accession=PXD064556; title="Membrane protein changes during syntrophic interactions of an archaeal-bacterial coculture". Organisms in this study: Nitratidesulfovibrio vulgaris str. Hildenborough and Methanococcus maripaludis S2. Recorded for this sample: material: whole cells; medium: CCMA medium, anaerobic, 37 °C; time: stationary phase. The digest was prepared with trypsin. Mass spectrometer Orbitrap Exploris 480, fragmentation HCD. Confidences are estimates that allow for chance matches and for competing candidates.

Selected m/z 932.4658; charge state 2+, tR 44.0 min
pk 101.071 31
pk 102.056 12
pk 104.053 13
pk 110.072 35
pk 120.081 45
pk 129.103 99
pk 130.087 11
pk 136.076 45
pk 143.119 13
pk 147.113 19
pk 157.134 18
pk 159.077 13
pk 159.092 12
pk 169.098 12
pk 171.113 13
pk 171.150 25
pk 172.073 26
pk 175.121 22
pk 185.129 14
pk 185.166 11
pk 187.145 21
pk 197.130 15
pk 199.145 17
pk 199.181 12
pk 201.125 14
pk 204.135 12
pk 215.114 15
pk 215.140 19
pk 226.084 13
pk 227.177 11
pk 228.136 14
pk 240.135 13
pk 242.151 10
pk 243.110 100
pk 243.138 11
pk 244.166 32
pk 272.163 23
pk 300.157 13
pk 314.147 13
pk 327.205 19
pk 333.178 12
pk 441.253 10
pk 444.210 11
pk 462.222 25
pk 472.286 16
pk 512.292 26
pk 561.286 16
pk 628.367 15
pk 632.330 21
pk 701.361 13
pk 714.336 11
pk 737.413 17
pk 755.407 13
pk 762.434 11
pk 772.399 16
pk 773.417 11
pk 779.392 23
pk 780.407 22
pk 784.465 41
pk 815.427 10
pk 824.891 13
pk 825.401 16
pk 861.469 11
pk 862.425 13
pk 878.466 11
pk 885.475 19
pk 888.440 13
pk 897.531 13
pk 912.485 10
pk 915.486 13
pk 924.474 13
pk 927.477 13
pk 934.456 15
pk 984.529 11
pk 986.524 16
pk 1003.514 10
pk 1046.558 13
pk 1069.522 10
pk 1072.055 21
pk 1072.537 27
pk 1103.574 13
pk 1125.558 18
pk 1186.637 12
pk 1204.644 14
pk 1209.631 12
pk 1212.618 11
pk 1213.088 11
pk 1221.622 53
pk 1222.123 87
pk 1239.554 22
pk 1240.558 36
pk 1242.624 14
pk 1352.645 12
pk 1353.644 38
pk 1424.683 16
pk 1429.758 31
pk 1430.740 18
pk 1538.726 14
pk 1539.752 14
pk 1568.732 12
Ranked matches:
1. VVQNAIDDMVFAVEEGK (prob. 99%)
Mods: none
Molecular formula: C81H130N20O28S
Theoretical neutral mass: 1862.9084 Da
Mass error: +4.6 ppm
Intensity explained: 24%
Cleavages seen: 13 of 16
Organism: Methanococcus maripaludis
Measured neutral mass: 1862.917 Da
Order not shown by the fragments: D7-M9
Identified fragments: 101.071 = Q immonium | 102.056 = E immonium | 104.053 = M immonium | 120.081 = F immonium | 129.103 = y1-H2O | 130.087 = y1-NH3 | 147.113 = y1 | 171.150 = a2 | 199.145 = b2 | 204.135 = y2 | 327.205 = b3 | 333.178 = y3 | 441.253 = b4 | 444.210 = y4-H2O | 462.222 = y4 | 561.286 = y5 | 632.330 = y6 | 779.392 = y7 | 824.891 = y15-NH3^2 | 878.466 = y8 | 1239.554 = y11 | 1352.645 = y12